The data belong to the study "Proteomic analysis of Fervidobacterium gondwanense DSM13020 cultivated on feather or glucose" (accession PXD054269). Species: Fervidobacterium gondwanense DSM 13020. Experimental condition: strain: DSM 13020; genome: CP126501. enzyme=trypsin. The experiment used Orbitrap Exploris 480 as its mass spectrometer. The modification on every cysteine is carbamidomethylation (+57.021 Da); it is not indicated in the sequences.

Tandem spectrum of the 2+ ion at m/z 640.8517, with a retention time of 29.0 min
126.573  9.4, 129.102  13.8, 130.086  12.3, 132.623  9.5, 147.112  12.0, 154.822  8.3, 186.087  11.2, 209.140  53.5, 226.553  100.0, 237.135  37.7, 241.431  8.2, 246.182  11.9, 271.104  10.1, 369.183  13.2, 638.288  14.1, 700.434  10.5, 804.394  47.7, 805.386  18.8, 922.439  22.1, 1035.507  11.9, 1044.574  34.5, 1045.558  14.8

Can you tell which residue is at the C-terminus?
Lysine [K].

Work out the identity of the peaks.
m/z 147.11: y1 +K
m/z 246.18: y2 +V
m/z 700.43: y7
m/z 1044.57: y10 +DTQ
m/z 237.14: b2 +HV
m/z 638.29: b6
m/z 369.18: b7^2 +V
m/z 922.44: b9 +GQ
m/z 129.10: y1-H2O
m/z 130.09: y1-NH3
m/z 209.14: a2
m/z 186.09: int(QG)

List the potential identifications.
  HVDTQGVGQLVK (99%)

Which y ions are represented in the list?
y1, y2, y7 and y10.